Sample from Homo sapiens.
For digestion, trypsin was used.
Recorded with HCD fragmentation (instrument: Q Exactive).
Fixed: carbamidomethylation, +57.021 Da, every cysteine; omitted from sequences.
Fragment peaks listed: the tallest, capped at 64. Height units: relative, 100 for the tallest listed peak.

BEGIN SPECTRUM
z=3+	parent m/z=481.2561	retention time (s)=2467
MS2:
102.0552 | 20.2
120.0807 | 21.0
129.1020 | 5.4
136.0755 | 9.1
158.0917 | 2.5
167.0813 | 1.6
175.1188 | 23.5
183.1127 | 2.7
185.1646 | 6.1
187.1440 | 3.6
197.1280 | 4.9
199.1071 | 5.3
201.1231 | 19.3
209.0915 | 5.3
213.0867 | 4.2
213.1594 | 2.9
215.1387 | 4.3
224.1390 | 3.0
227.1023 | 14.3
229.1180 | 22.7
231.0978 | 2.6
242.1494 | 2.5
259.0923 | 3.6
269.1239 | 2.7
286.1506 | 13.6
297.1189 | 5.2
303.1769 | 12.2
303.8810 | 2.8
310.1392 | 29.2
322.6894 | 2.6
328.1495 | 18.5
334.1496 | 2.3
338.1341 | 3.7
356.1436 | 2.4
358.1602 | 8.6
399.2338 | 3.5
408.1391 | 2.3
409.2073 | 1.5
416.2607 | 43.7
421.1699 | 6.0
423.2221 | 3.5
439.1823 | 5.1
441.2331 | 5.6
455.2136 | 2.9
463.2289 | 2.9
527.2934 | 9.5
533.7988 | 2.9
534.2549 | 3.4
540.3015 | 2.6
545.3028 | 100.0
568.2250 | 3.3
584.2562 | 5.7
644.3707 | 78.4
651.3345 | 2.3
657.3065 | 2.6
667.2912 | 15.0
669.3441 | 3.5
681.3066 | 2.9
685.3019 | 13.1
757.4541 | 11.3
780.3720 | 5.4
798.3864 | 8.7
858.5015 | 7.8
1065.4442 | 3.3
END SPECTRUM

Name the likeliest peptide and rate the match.
#1 VEEPETLVELQR (confidence 99%)

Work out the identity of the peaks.
  545.30 y(4)
  644.37 y(5)
  416.26 y(3)
  310.14 PET-H2O internal
  175.12 y(1)
  229.12 b(2)
  102.06 Imm-E
  201.12 a(2)
  328.15 PET internal
  667.29 b(6)-H2O
  227.10 EP internal
  286.15 y(2)-NH3
  685.30 b(6)
  303.18 y(2)
  757.45 y(6)
  527.29 y(4)-H2O
  798.39 b(7)
  358.16 b(3)
  858.50 y(7)
  185.16 LV-CO internal
  584.26 b(5)
  441.23 PETL internal
  780.37 b(7)-H2O
  209.09 EP-H2O internal
  199.11 EP-CO internal
  197.13 TL-H2O internal
  215.14 TL internal
  213.09 ET-H2O internal
  338.13 EEP-H2O internal
  259.09 EE internal
  187.14 TL-CO internal
  399.23 y(3)-NH3
  669.34 PETLVE internal
  455.21 b(4)
  213.16 LV internal
  533.80 y(9)-H2O²⁺
  540.30 PETLV internal
  231.10 ET internal
  322.69 y(5)²⁺
  657.31 a(6)
  158.09 y(1)-NH3
  242.15 LQ internal
  356.14 EEP internal

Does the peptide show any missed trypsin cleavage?
None present.

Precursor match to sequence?
The calculated m/z equals 481.2560; accordingly, the error equals +0.3 ppm.